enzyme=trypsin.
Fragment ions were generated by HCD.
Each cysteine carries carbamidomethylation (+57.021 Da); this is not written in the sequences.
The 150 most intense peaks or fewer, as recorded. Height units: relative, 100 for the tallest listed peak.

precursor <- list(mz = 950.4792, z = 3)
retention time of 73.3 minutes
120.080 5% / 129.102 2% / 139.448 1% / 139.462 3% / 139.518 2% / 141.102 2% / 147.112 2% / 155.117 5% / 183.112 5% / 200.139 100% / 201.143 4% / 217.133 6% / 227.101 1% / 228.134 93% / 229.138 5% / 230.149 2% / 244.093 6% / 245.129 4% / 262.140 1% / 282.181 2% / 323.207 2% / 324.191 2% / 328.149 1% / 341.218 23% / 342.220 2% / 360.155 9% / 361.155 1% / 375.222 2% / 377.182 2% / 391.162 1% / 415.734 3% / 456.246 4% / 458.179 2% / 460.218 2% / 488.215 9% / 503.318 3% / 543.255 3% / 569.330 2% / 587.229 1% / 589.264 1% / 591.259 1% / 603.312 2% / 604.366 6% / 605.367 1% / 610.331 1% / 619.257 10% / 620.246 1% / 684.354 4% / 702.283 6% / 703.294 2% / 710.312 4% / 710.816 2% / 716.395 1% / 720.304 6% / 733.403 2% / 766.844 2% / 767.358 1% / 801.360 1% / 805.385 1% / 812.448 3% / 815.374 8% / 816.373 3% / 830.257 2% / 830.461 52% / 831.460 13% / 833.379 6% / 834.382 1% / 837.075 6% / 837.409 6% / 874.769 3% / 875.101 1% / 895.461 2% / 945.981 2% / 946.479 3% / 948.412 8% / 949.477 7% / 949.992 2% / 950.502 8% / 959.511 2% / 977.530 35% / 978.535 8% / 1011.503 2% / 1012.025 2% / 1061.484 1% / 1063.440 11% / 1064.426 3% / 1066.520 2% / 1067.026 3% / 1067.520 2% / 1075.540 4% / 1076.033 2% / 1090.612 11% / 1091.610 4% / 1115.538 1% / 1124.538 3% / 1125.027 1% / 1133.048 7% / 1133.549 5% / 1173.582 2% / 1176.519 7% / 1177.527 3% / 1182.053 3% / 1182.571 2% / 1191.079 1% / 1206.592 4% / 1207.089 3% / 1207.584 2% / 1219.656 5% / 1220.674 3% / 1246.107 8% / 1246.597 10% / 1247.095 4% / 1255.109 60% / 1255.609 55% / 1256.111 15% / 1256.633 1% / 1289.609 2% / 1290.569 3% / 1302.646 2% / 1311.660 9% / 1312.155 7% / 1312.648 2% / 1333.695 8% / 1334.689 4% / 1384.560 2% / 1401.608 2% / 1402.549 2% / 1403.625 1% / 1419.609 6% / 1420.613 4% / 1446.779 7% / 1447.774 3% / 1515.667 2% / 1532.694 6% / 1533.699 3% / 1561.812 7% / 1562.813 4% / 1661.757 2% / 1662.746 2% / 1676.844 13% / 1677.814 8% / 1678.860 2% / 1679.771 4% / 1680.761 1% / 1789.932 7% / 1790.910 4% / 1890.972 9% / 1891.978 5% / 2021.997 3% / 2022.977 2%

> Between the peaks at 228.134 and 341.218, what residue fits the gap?
The match is leucine or isoleucine (L/I): gap 113.084, residue mass 113.084.

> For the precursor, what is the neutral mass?
Neutral mass: 2848.416 Da; formula: (m/z − 1.00728) × 3.

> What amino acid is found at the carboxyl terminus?
Lysine (K).

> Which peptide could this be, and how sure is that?
1. NIIPFDQMTIDDLNEIFPETKLDK - 0.99

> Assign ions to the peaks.
120.080: immonium F; 129.102: y1-H2O; 147.112: y1; 200.139: a2; 201.143: a2 isotope; 217.133: internal PF-CO; 227.101: internal PE; 228.134: b2; 229.138: b2 isotope; 230.149: internal TK; 244.093: internal DQ; 245.129: internal PF; 262.140: y2; 323.207: b3-H2O; 324.191: b3-NH3; 328.149: internal PET; 341.218: b3; 342.220: b3 isotope; 360.155: internal PFD; 361.155: internal QMT; 375.222: y3; 391.162: internal FDQ; 415.734: y7^2+; 456.246: internal PETK; 488.215: internal PFDQ; 503.318: y4; 569.330: internal PETKL; 604.366: y5; 605.367: y5 isotope; 610.331: y10^2+; 619.257: internal PFDQM; 684.354: internal PETKLD; 720.304: internal PFDQMT; 733.403: y6; 812.448: y7-H2O; 830.461: y7; 831.460: y7 isotope; 837.075: y21^3+; 837.409: y21^3+ isotope; 874.769: y22^3+; 875.101: y22^3+ isotope; 895.461: y15^2+; 945.981: y16^2+; 946.479: y16^2+ isotope; 959.511: y8-H2O; 977.530: y8; 978.535: y8 isotope; 1011.503: y17^2+; 1066.520: y18-H2O^2+; 1067.026: y18-H2O^2+ isotope; 1067.520: y18-H2O^2+ 2nd isotope; 1075.540: y18^2+; 1076.033: y18^2+ isotope; 1090.612: y9; 1091.610: y9 isotope; 1124.538: y19-NH3^2+; 1133.048: y19^2+; 1133.549: y19^2+ isotope; 1173.582: b10; 1206.592: y20^2+; 1207.089: y20^2+ isotope; 1207.584: y20^2+ 2nd isotope; 1219.656: y10; 1246.107: y21-H2O^2+; 1255.109: y21^2+; 1255.609: y21^2+ isotope; 1256.111: y21^2+ 2nd isotope; 1302.646: y22-H2O^2+; 1311.660: y22^2+; 1312.155: y22^2+ isotope; 1312.648: y22^2+ 2nd isotope; 1333.695: y11; 1334.689: y11 isotope; 1446.779: y12; 1447.774: y12 isotope; 1561.812: y13; 1562.813: y13 isotope; 1676.844: y14; 1789.932: y15; 1890.972: y16; 1891.978: y16 isotope; 2021.997: y17